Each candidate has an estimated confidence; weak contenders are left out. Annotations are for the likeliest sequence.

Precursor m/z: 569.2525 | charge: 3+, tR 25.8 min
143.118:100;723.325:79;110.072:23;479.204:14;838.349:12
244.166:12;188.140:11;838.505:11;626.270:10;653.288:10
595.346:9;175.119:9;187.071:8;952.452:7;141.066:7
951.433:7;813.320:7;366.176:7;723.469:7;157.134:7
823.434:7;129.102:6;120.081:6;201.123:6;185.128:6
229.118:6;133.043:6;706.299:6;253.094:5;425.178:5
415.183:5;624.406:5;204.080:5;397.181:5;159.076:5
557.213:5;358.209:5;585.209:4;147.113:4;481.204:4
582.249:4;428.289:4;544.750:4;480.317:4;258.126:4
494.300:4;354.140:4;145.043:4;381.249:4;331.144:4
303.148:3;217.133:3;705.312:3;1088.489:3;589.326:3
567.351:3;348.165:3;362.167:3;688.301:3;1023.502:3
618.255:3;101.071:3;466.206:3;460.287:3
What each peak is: 110.072 is H immonium, 120.081 is F immonium, 133.043 is C(cam) immonium, 143.118 is a1+, 175.119 is y1+, 201.123 is internal LD-CO, 229.118 is internal LD, 253.094 is internal DH, 303.148 is a2+, 331.144 is b2+, 354.140 is internal TDH, 362.167 is y6++, 366.176 is internal DHL, 425.178 is internal ATDH, 479.204 is y4+, 481.204 is internal DHLD, 544.750 is y9++, 618.255 is b5+, 626.270 is y5+, 688.301 is y12++, 705.312 is y6-H2O+, 706.299 is y6-NH3+, 723.325 is y6+, 838.349 is y7+, 951.433 is y8+, 1088.489 is y9+
Best hit: [+57.0215]-LC[+57.0215]ATDHLDPFGSC[+57.0215]R [very likely]
Mods: carbamidomethylation on the N-terminus, carbamidomethylation on C2 and carbamidomethylation on C13
Molecular formula: C70H108N22O24S2
Theoretical neutral mass: 1704.7348 Da
Mass error: +0.5 ppm
Matched intensity: 61%
Order not fixed by the main ion series: L1-C2, A3-D5, G11-C13

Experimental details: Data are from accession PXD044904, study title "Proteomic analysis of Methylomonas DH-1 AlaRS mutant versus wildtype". Sample from Methylomonas sp. Sample conditions: strain: DH-1; material: cells; medium: nitrate mineral salts medium with 20% methane. The peptides result from digestion with trypsin. The instrument in this experiment was Q Exactive Plus; ions were fragmented by HCD.